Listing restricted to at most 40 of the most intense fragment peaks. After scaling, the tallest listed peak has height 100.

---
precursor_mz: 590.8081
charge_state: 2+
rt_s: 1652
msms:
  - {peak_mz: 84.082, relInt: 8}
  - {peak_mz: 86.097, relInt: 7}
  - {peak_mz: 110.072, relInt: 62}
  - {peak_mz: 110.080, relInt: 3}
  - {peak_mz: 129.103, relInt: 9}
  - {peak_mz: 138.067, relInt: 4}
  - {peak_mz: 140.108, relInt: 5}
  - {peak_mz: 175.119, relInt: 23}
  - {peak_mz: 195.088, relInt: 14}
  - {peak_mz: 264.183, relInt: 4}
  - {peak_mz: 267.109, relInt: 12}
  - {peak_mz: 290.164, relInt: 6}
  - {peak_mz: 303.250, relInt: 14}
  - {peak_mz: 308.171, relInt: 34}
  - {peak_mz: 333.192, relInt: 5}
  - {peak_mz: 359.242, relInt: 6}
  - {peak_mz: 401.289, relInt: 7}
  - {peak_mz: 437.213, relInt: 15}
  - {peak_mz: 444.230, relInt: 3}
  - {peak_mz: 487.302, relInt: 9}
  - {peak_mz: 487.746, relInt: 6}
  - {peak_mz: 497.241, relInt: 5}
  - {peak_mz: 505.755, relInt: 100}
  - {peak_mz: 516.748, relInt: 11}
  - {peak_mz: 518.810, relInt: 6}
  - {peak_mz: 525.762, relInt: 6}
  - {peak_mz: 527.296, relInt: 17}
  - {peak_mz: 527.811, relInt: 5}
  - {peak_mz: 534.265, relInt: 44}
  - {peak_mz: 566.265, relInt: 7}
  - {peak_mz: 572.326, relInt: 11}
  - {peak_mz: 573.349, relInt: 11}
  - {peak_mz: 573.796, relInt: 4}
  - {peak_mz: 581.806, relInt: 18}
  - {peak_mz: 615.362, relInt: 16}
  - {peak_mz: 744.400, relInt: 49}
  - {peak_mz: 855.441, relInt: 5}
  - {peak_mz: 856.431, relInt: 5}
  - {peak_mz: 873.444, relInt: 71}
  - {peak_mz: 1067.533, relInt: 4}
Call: LGHEEQQK[Propionyl]R (90%)
Modifications: propionylation on K8 | Elemental formula: C49H81N17O17 | Theoretical neutral mass: 1179.5996 Da | Protein match: Reticulocalbin-2 (RCN2, Q14257) | Organism: Homo sapiens | Measured neutral mass: 1179.602 Da
Ions assigned:
86.097 Imm-L/I
110.072 Imm-H
175.119 y1
195.088 int. GH
267.109 int. HE
290.164 b3-H2O
308.171 b3
359.242 y2
437.213 b4
487.302 y3
497.241 y7-NH3^2
505.755 y7^2
534.265 y8^2
566.265 b5
581.806 precursor-H2O^2
615.362 y4
744.400 y5
855.441 y6-H2O
856.431 y6-NH3
873.444 y6
1067.533 y8

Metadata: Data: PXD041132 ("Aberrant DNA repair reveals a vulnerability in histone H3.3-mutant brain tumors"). Biological source: Homo sapiens. Experimental condition: strain: U2OS; material: cells (histone gel bands from total extract). Proteolytic enzyme: trypsin. Instrument: Q Exactive HF; fragmentation: HCD.